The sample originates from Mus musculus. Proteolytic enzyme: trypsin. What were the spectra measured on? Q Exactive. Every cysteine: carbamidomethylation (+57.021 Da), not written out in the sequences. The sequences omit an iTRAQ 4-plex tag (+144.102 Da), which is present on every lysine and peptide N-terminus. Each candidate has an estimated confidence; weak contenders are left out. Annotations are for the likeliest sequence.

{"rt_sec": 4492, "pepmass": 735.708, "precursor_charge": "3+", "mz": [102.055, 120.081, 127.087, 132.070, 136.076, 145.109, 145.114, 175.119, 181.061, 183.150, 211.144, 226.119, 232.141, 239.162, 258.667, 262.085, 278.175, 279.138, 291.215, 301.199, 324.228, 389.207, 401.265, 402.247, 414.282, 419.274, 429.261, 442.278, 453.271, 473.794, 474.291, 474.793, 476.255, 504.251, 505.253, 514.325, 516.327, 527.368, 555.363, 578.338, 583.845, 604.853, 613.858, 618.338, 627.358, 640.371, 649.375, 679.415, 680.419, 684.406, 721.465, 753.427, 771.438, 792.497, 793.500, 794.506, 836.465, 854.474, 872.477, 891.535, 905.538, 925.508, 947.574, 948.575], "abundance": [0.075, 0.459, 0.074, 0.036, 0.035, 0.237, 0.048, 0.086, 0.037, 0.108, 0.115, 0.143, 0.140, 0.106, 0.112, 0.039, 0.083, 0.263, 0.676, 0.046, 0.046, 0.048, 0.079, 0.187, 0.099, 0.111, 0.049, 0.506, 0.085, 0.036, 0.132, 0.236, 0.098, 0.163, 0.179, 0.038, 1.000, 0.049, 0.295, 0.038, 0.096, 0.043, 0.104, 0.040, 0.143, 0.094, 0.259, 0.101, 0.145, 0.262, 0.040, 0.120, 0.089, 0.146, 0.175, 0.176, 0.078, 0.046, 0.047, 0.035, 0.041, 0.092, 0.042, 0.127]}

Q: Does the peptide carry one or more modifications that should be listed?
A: Yes, record oxidation on M10.

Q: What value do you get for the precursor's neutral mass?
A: 2204.102 Da, the result of (m/z minus 1.00728) times 3.

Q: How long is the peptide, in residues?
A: 17 residues in total.

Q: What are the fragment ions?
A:
291.215 → y1 +K
419.274 → y2 +Q
516.327 → y3 +P
258.667 → y3^2
232.141 → b1 +S
442.278 → b3 +PL
555.363 → b4 +I
684.406 → b5 +E
771.438 → b6 +S
401.265 → y2-H2O
402.247 → y2-NH3
627.358 → y4-NH3
753.427 → b6-H2O
854.474 → b7-H2O
925.508 → b8-H2O
301.199 → a2
414.282 → a3
527.368 → a4
183.150 → int(PL-CO)
211.144 → int(PL)
226.119 → int(QP)
262.085 → int(NM[Oxidation])
324.228 → int(PLI)
453.271 → int(PLIE)
102.055 → imm. E
145.109 → whole tag

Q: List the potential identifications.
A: SPLIESTANM[Oxidation]ENNQPQK
Estimated probability: 0.99

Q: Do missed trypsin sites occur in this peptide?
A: It has none.

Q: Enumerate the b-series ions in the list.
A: b1, b3, b4, b5 and b6.

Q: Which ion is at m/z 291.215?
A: The ion y1 accounts for m/z 291.215: the last residue (K), charge 1+.

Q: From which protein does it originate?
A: Protein phosphatase 1 regulatory subunit 12A (Ppp1r12a, Q9DBR7), residues 299 to 315.